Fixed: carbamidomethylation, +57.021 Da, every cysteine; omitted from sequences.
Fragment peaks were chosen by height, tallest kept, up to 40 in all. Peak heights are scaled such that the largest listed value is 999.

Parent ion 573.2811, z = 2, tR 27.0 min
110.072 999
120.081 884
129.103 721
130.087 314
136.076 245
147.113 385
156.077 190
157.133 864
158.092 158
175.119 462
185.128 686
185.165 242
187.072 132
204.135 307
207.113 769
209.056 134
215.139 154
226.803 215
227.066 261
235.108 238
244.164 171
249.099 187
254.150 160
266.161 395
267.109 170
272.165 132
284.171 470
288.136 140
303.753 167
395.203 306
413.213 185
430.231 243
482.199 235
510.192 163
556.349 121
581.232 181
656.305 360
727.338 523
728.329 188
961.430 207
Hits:
#1 LASFAGADEHK (99%)
Mods: none
Molecular formula: C50H76N14O17
Monoisotopic mass: 1144.5513 Da
Share of listed intensity explained: 71%
Backbone bonds with an ion: 7 of 10
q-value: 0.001
Protein match: Thioredoxin-1 (dhd, P47938)
Residues: 86-96
Protein's organism: Drosophila melanogaster
Residues the ladder does not order: L1-A2, G6-D8
Peak assignments:
110.072 999 imm H
120.081 884 imm F
129.103 721 y1-H2O
130.087 314 y1-NH3
136.076 245 ?
147.113 385 y1
156.077 190 ?
157.133 864 a2
158.092 158 ?
175.119 462 ?
185.128 686 b2
185.165 242 ?
187.072 132 int(AD)
204.135 307 ?
207.113 769 int(SF-CO)
209.056 134 ?
215.139 154 ?
226.803 215 ?
227.066 261 ?
235.108 238 int(SF)
244.164 171 a3
249.099 187 int(EH-H2O)
254.150 160 b3-H2O
266.161 395 y2-H2O
267.109 170 int(EH)
272.165 132 b3
284.171 470 y2
288.136 140 ?
303.753 167 ?
395.203 306 y3-H2O
413.213 185 y3
430.231 243 ?
482.199 235 ?
510.192 163 ?
556.349 121 ?
581.232 181 ?
656.305 360 y6
727.338 523 y7
728.329 188 ?
961.430 207 y9

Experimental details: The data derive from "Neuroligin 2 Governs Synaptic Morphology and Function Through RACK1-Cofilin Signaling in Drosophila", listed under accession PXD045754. The sample analysed here came from Drosophila melanogaster. Sample conditions: extract: affinity pull-down. The digestion used trypsin. MS instrument: Q Exactive | fragmentation: HCD.